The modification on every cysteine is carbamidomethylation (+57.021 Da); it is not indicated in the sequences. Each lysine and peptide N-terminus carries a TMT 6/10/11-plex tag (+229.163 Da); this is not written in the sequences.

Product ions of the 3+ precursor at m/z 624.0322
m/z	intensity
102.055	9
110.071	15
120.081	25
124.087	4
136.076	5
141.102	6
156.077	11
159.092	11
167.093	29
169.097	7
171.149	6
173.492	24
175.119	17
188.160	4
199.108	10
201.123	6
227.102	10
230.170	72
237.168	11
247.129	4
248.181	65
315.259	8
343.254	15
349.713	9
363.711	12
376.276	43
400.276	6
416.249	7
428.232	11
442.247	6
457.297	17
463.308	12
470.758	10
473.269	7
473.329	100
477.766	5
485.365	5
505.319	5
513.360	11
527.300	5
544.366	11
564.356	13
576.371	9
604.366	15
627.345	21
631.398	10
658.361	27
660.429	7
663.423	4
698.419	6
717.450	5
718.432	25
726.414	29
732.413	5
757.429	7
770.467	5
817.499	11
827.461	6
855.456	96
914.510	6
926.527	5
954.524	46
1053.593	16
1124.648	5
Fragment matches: 376.276: y1 +K, 473.329: y2 +P, 237.168: y2^2+, 544.366: y3 +A, 631.398: y4 +S, 718.432: y5 +S, 817.499: y6 +V, 416.249: b1 +W, 473.269: b2 +G, 627.345: b4 +PG, 726.414: b5 +V, 855.456: b6 +E, 954.524: b7 +V, 1053.593: b8 +V, 698.419: a5, 827.461: a6, 926.527: a7, 141.102: internal AP-CO, 169.097: internal AP, 102.055: imm. E, 159.092: imm. W, 230.170: tag ion
Call: WGPGVEVVVSSAPK, 99%
Mods: only the fixed ones | Mass error: -1.0 ppm | Share of listed intensity explained: 54% | Bonds covered: 12 of 13 | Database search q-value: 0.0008 | Specificity: one end was not made by the enzyme | Residues the ladder does not order: P3-G4

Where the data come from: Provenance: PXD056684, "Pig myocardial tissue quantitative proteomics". The sample under study is from Sus scrofa domesticus. Conditions of this sample: strain: Large White; material: myocardial tissue. Proteins were subjected to digestion with trypsin. Instrument = Orbitrap Fusion; fragmentation = HCD.